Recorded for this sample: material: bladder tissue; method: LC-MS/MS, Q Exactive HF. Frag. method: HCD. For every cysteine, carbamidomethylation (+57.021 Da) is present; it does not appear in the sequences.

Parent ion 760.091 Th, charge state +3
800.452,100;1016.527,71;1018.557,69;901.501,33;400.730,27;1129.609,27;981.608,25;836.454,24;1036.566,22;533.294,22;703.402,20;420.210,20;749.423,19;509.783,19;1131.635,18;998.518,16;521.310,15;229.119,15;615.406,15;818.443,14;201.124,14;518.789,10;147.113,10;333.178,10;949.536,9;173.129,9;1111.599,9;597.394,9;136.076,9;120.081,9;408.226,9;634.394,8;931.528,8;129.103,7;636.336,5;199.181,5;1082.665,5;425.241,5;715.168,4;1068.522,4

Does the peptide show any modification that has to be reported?
Negative.

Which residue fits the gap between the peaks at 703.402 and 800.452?
The interval measures 97.050 and matches proline (P), residue mass 97.053.

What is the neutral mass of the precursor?
2277.251 Da, obtained as 3 × (m/z − 1.00728).

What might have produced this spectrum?
LPNPVLDSISIIDTPGILSGEK
Estimated probability: 95%

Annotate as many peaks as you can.
y1-H2O = 129.103, y1 = 147.113, internal SI-CO = 173.129, internal SI = 201.124, internal LD = 229.119, y3 = 333.178, y8++ = 400.730, internal PNPV = 408.226, y4 = 420.210, internal PVLD = 425.241, b5 = 521.310, y5 = 533.294, b6 = 634.394, internal PNPVLD = 636.336, y7 = 703.402, b7 = 749.423, y8 = 800.452, b8-H2O = 818.443, b8 = 836.454, y9 = 901.501, b9-H2O = 931.528, b9 = 949.536, y10-H2O = 998.518, y10 = 1016.527, b10-H2O = 1018.557, b10 = 1036.566, y11-H2O = 1111.599, y11 = 1129.609, b11-H2O = 1131.635

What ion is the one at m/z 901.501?
At m/z 901.501: y9, corresponding to the last 9 residues (TPGILSGEK), charge 1+.

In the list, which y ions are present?
y1, y3, y4, y5, y7, y8, y9, y10 and y11.

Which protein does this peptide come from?
EH domain-containing protein 1 (EHD1, Q9H4M9), residues 141 to 162.

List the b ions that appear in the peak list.
b5, b6, b7, b8, b9 and b10.